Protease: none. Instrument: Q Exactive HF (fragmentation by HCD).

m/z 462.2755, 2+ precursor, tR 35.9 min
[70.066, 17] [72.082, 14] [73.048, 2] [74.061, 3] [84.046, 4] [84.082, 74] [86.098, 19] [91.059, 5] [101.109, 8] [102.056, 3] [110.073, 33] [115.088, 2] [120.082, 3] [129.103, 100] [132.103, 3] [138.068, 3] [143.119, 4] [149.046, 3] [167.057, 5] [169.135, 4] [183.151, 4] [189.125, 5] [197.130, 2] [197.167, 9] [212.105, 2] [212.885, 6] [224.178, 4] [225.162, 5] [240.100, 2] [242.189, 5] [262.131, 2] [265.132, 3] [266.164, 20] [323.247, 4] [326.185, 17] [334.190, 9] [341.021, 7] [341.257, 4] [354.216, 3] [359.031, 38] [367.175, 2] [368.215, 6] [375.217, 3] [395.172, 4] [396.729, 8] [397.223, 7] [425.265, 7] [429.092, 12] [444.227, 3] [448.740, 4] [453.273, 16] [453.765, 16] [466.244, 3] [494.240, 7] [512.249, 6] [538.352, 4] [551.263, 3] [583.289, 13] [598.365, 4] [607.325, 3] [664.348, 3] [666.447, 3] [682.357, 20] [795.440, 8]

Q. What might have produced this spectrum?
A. KLVAGEHGL, almost certain, 99%

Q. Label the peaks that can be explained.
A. 72.082 [immonium V]; 84.046 [immonium E-H2O]; 84.082 [immonium K-NH3]; 86.098 [immonium L/I]; 101.109 [a1]; 102.056 [immonium E]; 110.073 [immonium H]; 132.103 [y1]; 189.125 [y2]; 224.178 [b2-H2O]; 225.162 [b2-NH3]; 242.189 [b2]; 323.247 [b3-H2O]; 326.185 [y3]; 341.257 [b3]; 368.215 [b7 2+]; 395.172 [internal AGEH]; 396.729 [b8 2+]; 494.240 [y5-H2O]; 512.249 [y5]; 583.289 [y6]; 598.365 [b6]; 664.348 [y7-H2O]; 682.357 [y7]; 795.440 [y8]